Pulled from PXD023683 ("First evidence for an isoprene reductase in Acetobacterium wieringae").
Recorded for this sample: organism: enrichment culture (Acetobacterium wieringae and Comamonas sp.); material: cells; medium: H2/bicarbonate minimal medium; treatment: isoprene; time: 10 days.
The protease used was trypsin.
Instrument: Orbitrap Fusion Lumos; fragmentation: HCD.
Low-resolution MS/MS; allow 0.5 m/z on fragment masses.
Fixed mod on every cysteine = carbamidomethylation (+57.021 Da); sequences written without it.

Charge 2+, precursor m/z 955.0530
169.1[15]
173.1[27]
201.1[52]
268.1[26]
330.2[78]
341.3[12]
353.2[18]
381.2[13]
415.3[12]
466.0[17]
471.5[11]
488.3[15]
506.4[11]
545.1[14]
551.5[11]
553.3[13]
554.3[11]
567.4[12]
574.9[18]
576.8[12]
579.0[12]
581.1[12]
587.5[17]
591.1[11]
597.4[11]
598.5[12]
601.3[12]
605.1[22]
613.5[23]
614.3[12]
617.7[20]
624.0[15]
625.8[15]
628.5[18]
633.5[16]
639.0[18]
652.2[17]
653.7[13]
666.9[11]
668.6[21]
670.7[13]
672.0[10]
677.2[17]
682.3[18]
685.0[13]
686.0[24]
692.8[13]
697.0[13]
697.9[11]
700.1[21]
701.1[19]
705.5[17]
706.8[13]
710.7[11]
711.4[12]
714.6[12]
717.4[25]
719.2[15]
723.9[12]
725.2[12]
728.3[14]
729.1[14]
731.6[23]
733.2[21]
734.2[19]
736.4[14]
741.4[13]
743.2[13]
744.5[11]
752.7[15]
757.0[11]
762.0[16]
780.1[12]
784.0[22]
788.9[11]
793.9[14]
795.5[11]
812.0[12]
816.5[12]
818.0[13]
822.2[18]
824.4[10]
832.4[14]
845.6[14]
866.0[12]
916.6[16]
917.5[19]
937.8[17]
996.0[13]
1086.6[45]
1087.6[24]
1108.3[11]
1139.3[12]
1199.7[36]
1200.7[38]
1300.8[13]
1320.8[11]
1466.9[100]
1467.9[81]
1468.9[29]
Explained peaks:
- 488.3: y4
- 587.5: y5
- 916.6: y8
- 1086.6: y10
- 1199.7: y11
- 1466.9: y14
- 201.1: b2
- 330.2: b3
- 173.1: a2
- 415.3: a4
- 795.5: a8
- 1087.6: y10 13C
- 1467.9: y14 13C
Rank 1: SLEIPAVLGLTDIVQNVK (prob. 99%)
Mods: none | Formula: C86H149N21O27 | Calculated mass: 1908.0932 Da | Precursor error: -0.9 ppm | Explained intensity: 28% | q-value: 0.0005 | Residues the ladder does not order: S1-L2, P5-V7, G9-L10, T11-I13, Q15-K18